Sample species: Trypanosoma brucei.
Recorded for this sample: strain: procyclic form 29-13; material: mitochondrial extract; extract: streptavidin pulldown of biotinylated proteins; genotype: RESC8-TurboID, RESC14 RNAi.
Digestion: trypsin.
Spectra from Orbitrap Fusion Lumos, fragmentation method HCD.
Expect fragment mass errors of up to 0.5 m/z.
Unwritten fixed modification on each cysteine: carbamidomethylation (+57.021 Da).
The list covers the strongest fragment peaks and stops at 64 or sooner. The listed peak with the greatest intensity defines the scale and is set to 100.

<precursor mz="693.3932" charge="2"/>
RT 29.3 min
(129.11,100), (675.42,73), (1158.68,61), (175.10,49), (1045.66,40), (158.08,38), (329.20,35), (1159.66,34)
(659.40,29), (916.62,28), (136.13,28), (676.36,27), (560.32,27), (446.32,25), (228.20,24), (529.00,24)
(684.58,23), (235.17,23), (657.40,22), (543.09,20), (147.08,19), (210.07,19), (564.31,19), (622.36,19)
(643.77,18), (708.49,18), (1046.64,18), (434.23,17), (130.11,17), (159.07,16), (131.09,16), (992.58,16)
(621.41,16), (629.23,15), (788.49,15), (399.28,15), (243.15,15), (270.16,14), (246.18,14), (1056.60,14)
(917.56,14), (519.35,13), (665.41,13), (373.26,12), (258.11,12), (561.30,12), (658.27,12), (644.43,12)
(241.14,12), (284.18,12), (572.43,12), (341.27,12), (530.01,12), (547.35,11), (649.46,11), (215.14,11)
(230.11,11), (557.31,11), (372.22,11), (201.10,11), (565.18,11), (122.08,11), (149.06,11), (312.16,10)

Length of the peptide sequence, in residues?
The peptide has 12 residues.

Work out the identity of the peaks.
175.10 = y1, 373.26 = y3, 572.43 = y5, 659.40 = y6, 788.49 = y7, 916.62 = y8, 1045.66 = y9, 1158.68 = y10, 228.20 = b2, 341.27 = b3, 684.58 = precursor-18^2, 917.56 = y8 13C, 1046.64 = y9 13C, 1159.66 = y10 13C

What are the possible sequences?
* VKLEQESAQVVR - 0.99

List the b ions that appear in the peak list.
b2 and b3.

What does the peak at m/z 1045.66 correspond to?
It is y9 at m/z 1045.66: the last 9 residues (EQESAQVVR), charge 1+.

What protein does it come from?
Dynein heavy chain, putative (Tb07.29K4.310, Q57VT8), residues 2719 to 2730.

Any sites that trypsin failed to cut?
Missed cleavages: 1; C-terminal to K2.